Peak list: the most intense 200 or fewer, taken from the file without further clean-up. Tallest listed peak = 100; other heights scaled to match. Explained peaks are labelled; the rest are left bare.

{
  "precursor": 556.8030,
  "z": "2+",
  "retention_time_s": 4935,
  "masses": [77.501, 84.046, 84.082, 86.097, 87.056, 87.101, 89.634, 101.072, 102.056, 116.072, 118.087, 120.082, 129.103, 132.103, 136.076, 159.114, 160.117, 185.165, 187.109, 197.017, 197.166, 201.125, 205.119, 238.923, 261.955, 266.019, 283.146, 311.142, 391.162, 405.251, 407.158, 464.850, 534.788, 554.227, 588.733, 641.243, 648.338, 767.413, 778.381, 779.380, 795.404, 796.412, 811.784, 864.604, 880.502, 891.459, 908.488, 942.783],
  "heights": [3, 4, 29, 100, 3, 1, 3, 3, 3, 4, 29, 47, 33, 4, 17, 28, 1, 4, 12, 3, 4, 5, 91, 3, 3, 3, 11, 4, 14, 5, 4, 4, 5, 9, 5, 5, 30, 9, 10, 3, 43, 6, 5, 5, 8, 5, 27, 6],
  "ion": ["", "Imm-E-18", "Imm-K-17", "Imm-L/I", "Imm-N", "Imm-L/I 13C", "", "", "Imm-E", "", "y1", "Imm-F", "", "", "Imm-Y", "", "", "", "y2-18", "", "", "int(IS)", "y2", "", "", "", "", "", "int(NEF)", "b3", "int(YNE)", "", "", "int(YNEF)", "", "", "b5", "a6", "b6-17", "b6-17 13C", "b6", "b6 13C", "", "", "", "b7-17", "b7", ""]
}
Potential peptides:
1. KIYNEFISV: 99%
Chemical formula: C53H81N11O15; Precursor error: +0.1 ppm; Share of listed intensity explained: 76%; Bonds covered: 5 of 8; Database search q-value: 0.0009; Organism: Homo sapiens; Precursor neutral mass: 1111.591 Da

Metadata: Species of origin: Homo sapiens. Experimental condition: material: ovarian tumor tissue; clinical group: high-grade serous ovarian carcinoma; extract: MHC class I immunoprecipitated peptides (W6/32). The peptides were analyzed without enzymatic digestion. What were the spectra measured on? Q Exactive HF.